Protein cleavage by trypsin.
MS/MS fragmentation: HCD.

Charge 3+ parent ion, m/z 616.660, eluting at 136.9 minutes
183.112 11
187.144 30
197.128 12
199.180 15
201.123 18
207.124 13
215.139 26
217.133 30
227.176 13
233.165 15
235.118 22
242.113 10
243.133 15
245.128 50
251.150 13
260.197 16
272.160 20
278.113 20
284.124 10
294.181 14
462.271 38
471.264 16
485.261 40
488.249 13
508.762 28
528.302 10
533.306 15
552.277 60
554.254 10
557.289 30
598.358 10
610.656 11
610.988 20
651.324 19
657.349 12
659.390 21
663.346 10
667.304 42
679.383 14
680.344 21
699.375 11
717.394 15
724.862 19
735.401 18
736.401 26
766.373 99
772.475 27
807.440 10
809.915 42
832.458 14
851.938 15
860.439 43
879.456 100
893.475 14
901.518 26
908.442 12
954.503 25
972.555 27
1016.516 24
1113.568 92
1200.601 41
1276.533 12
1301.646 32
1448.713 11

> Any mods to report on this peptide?
Negative.

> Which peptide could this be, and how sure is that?
KTGLFTSPHLVDFTER
Estimated confidence: 99%

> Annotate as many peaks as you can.
int(PH-CO) at 207.124; int(PH) at 235.118; int(HL) at 251.150; int(TGL) at 272.160; b(9)²⁺ at 485.261; y(8)²⁺ at 508.762; y(4) at 552.277; y(9)²⁺ at 557.289; precursor-H2O³⁺ at 610.656; precursor-NH3³⁺ at 610.988; y(11)²⁺ at 651.324; y(5) at 667.304; b(7)-H2O at 717.394; y(12)²⁺ at 724.862; b(7) at 735.401; y(6) at 766.373; y(14)²⁺ at 809.915; b(8) at 832.458; y(15)²⁺ at 860.439; y(7) at 879.456; y(8) at 1016.516; y(9) at 1113.568; y(10) at 1200.601; y(11) at 1301.646; y(12) at 1448.713

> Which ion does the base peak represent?
The m/z 879.456 peak is y(7), meaning the last 7 residues (LVDFTER), charge 1+.

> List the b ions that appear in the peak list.
b7, b8 and b9.

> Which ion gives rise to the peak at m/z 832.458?
The m/z 832.458 peak is b(8), meaning the first 8 residues (KTGLFTSP), charge 1+.